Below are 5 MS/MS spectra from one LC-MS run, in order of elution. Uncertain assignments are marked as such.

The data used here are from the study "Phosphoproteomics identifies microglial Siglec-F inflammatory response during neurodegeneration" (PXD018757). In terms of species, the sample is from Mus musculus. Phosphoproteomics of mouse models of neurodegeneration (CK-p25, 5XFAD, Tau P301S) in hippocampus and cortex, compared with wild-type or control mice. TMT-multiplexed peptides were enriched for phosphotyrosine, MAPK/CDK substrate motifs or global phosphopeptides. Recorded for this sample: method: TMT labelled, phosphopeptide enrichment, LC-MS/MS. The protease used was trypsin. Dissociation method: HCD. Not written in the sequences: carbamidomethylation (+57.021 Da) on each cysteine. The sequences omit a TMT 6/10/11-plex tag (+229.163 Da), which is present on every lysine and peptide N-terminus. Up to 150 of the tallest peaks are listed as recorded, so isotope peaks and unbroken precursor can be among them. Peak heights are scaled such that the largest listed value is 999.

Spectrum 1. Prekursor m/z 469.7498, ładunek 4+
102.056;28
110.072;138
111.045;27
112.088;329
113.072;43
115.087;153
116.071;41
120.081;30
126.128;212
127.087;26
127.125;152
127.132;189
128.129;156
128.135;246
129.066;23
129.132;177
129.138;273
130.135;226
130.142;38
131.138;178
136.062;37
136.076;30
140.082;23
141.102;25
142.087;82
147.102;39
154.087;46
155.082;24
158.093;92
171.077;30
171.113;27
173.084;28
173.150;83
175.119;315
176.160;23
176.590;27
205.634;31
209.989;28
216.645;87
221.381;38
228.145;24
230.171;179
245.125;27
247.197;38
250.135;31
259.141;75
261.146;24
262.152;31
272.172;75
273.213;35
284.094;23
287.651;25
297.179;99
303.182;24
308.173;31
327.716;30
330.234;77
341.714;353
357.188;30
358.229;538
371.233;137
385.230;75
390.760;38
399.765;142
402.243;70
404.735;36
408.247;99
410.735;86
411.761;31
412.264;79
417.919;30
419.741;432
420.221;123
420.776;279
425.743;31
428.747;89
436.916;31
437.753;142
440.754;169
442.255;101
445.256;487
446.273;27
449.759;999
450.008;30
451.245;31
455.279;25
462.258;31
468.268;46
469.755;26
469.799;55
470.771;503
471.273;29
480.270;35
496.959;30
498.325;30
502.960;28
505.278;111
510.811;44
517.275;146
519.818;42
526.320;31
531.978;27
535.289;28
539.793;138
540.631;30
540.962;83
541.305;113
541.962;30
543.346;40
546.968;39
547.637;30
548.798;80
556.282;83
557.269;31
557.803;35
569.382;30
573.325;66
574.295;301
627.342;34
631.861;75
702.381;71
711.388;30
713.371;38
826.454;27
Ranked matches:
* QPARSS[Phospho]PLRGPGTSR (95%)
Neutral mass: 1874.970 Da
Residues the ladder does not order: S6-R9, G12-T13
Peak identities: 112.088 -> imm R-NH3 | 126.128 -> reporter ion | 127.125 -> reporter ion | 127.132 -> reporter ion | 128.129 -> reporter ion | 128.135 -> reporter ion | 129.132 -> reporter ion | 129.138 -> reporter ion | 130.135 -> reporter ion | 130.142 -> reporter ion | 131.138 -> reporter ion | 158.093 -> y1-NH3 | 175.119 -> y1 | 230.171 -> cleaved tag | 245.125 -> y2-NH3 | 250.135 -> y5-H2O++ | 259.141 -> y5++ | 262.152 -> y2 | 287.651 -> y6++ | 330.234 -> a1 | 341.714 -> b4++ | 357.188 -> y7-NH3++ | 358.229 -> b1 | 385.230 -> b5++ | 419.741 -> b6-H3PO4++ | 420.221 -> y4 | 445.256 -> parent-H3PO4++++ | 455.279 -> b2 | 462.258 -> y9-NH3++ | 498.325 -> a3 | 505.278 -> y10-H3PO4++ | 517.275 -> y5 | 526.320 -> b3 | 548.798 -> y11-H3PO4++ | 556.282 -> y6-H2O | 557.269 -> y6-NH3 | 574.295 -> y6 | 713.371 -> y7-NH3 | 826.454 -> y8-NH3

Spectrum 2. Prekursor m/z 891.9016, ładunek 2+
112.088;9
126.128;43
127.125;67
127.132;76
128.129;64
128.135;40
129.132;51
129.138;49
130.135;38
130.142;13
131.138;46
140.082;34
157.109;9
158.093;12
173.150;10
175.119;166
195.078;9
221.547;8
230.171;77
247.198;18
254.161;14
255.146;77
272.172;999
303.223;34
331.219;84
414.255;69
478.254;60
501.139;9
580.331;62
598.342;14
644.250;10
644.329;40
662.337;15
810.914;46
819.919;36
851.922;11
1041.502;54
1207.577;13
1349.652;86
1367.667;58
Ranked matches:
* TM[Oxidation]PS[Phospho]PQAETQDPR (80%)
* TM[Oxidation]PSPQAET[Phospho]QDPR (10%)
The fragments leave the site open.
Neutral mass: 1781.789 Da
Peak identities (best match): 112.088 -> imm R-NH3 | 126.128 -> reporter ion | 127.125 -> reporter ion | 127.132 -> reporter ion | 128.129 -> reporter ion | 128.135 -> reporter ion | 129.132 -> reporter ion | 129.138 -> reporter ion | 130.135 -> reporter ion | 130.142 -> reporter ion | 131.138 -> reporter ion | 157.109 -> y1-H2O | 158.093 -> y1-NH3 | 175.119 -> y1 | 230.171 -> cleaved tag | 254.161 -> y2-H2O | 255.146 -> y2-NH3 | 272.172 -> y2 | 303.223 -> a1 | 331.219 -> b1 | 414.255 -> b2-CH4SO | 478.254 -> b2 | 644.329 -> b4-H3PO4 | 1041.502 -> y9 | 1207.577 -> y11-H3PO4

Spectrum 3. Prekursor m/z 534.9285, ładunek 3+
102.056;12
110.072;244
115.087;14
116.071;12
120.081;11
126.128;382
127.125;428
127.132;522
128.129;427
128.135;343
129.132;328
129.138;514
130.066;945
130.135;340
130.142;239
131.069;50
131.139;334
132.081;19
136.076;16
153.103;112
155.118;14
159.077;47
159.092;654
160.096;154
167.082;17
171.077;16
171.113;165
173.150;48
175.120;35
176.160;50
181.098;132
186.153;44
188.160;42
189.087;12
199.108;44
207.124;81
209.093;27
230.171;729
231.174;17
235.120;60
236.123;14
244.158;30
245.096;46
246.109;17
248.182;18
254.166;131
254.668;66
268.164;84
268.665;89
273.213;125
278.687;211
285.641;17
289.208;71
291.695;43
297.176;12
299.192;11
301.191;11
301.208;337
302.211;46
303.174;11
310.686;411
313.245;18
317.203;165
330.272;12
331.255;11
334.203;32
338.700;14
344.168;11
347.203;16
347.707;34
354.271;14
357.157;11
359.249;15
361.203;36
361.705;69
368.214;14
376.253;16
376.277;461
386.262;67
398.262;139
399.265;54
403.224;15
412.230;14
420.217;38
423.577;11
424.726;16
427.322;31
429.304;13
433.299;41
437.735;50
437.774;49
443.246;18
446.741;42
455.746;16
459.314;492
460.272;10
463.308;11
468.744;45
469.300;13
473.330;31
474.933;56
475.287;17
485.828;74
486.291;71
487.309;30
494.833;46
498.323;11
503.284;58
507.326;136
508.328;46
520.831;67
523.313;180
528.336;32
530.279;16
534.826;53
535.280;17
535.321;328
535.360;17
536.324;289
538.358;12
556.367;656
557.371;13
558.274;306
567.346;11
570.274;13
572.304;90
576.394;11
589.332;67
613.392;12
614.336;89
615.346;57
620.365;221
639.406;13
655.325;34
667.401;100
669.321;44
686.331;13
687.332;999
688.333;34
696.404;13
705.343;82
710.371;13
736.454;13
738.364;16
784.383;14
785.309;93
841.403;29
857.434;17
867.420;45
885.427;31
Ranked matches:
* SWS[Phospho]DPTPM[Oxidation]K (90%)
* SWSDPT[Phospho]PM[Oxidation]K (5%)
The fragments leave the site open.
Neutral mass: 1601.764 Da
Residues the ladder does not order: S3-D4, P5-T6
Peak identities (best match): 126.128 -> reporter ion | 127.125 -> reporter ion | 127.132 -> reporter ion | 128.129 -> reporter ion | 128.135 -> reporter ion | 129.132 -> reporter ion | 129.138 -> reporter ion | 130.135 -> reporter ion | 130.142 -> reporter ion | 131.139 -> reporter ion | 159.092 -> imm W | 160.096 -> imm W isotope | 230.171 -> cleaved tag | 231.174 -> cleaved tag isotope | 278.687 -> y3-CH4SO++ | 289.208 -> a1 | 310.686 -> y3++ | 317.203 -> b1 | 359.249 -> y1-NH3 | 376.277 -> y1 | 459.314 -> y2-CH4SO | 475.287 -> a2 | 503.284 -> b2 | 523.313 -> y2 | 556.367 -> y3-CH4SO | 557.371 -> y3-CH4SO isotope | 572.304 -> b3-H3PO4 | 620.365 -> y3 | 687.332 -> b4-H3PO4 | 688.333 -> b4-H3PO4 isotope | 784.383 -> b5-H3PO4 | 785.309 -> b4 | 885.427 -> b6-H3PO4

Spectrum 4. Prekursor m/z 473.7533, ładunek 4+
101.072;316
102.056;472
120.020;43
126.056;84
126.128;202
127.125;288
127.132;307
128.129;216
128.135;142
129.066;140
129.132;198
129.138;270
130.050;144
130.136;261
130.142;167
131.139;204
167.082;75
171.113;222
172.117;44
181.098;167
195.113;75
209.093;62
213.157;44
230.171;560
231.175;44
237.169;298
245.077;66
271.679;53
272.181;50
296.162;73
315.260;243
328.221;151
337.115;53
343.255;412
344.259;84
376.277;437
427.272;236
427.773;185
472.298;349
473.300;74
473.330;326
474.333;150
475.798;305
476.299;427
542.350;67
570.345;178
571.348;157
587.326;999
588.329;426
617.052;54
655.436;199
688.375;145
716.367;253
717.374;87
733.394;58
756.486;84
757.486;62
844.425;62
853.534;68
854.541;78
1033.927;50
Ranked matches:
* LEDEQPPTLS[Phospho]PK (99%)
Neutral mass: 1890.984 Da
Residues the ladder does not order: E2-D3, P6-S10
Peak identities: 101.072 -> imm Q | 102.056 -> imm E | 126.128 -> reporter ion | 127.125 -> reporter ion | 127.132 -> reporter ion | 128.129 -> reporter ion | 128.135 -> reporter ion | 129.132 -> reporter ion | 129.138 -> reporter ion | 130.136 -> reporter ion | 130.142 -> reporter ion | 131.139 -> reporter ion | 195.113 -> int PP | 230.171 -> cleaved tag | 231.175 -> cleaved tag isotope | 237.169 -> y2++ | 245.077 -> int ED | 271.679 -> y3-H3PO4++ | 296.162 -> int PPT | 315.260 -> a1 | 328.221 -> y4-H3PO4++ | 343.255 -> b1 | 344.259 -> b1 isotope | 376.277 -> y1 | 427.272 -> y6-H3PO4++ | 427.773 -> y6-H3PO4++ isotope | 475.798 -> y7-H3PO4++ | 542.350 -> y3-H3PO4 | 587.326 -> b3 | 588.329 -> b3 isotope | 655.436 -> y4-H3PO4 | 688.375 -> a4 | 716.367 -> b4 | 717.374 -> b4 isotope | 756.486 -> y5-H3PO4 | 757.486 -> y5-H3PO4 isotope | 844.425 -> b5 | 853.534 -> y6-H3PO4

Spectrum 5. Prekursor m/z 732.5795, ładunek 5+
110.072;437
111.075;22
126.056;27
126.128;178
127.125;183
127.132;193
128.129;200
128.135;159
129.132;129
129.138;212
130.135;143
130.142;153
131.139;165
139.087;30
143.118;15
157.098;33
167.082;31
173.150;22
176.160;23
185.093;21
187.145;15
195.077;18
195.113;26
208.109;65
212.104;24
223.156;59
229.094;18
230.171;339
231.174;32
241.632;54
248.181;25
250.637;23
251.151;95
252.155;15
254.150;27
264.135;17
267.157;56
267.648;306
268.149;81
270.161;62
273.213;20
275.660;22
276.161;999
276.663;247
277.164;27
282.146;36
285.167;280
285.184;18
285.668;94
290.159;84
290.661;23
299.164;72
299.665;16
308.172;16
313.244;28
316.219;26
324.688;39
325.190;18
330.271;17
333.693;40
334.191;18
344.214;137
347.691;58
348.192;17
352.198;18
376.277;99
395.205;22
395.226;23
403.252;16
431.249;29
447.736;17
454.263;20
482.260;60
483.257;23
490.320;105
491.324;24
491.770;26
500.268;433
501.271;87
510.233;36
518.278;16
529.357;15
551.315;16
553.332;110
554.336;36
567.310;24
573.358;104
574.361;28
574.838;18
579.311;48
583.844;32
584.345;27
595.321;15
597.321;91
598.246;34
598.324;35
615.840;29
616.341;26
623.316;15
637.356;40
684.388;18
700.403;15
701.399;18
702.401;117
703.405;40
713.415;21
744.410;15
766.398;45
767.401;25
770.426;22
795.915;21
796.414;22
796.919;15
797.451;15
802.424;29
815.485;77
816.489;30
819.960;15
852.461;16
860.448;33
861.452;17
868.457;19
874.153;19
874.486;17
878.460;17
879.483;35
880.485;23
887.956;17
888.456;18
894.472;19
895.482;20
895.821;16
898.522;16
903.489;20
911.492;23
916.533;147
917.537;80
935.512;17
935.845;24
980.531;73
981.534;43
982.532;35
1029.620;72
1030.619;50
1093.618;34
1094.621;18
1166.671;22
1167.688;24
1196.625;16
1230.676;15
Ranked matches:
* NSS[Phospho]PPPSPNKNNNAVDSGIHLTIEM[Oxidation]NK (95%)
Neutral mass: 3657.861 Da
Residues the ladder does not order: P4-D16, S17-I19
Peak identities: 110.072 -> imm H | 111.075 -> imm H isotope | 126.128 -> reporter ion | 127.125 -> reporter ion | 127.132 -> reporter ion | 128.129 -> reporter ion | 128.135 -> reporter ion | 129.132 -> reporter ion | 129.138 -> reporter ion | 130.135 -> reporter ion | 130.142 -> reporter ion | 131.139 -> reporter ion | 230.171 -> cleaved tag | 231.174 -> cleaved tag isotope | 264.135 -> int PPS-H2O | 282.146 -> int PPS | 308.172 -> int GIH | 316.219 -> a1 | 344.214 -> b1 | 352.198 -> int HLT | 376.277 -> y1 | 395.205 -> int SGIH | 403.252 -> a2 | 431.249 -> b2 | 482.260 -> y6-NH3++ | 490.320 -> y2 | 491.324 -> y2 isotope | 500.268 -> b3-H3PO4 | 501.271 -> b3-H3PO4 isotope | 573.358 -> y3-CH4SO | 574.361 -> y3-CH4SO isotope | 583.844 -> y8-CH4SO++ | 584.345 -> y8-CH4SO++ isotope | 597.321 -> b4-H3PO4 | 598.246 -> b3 | 598.324 -> b4-H3PO4 isotope | 615.840 -> y8++ | 616.341 -> y8++ isotope | 637.356 -> y3 | 702.401 -> y4-CH4SO | 703.405 -> y4-CH4SO isotope | 744.410 -> y11++ | 766.398 -> y4 | 767.401 -> y4 isotope | 797.451 -> int PNKNN | 815.485 -> y5-CH4SO | 816.489 -> y5-CH4SO isotope | 878.460 -> b7-H3PO4 | 879.483 -> y5 | 880.485 -> y5 isotope | 911.492 -> int PNKNNN | 916.533 -> y6-CH4SO | 917.537 -> y6-CH4SO isotope | 980.531 -> y6 | 981.534 -> y6 isotope | 982.532 -> y6 2nd isotope | 1029.620 -> y7-CH4SO | 1030.619 -> y7-CH4SO isotope | 1093.618 -> y7 | 1094.621 -> y7 isotope | 1166.671 -> y8-CH4SO | 1230.676 -> y8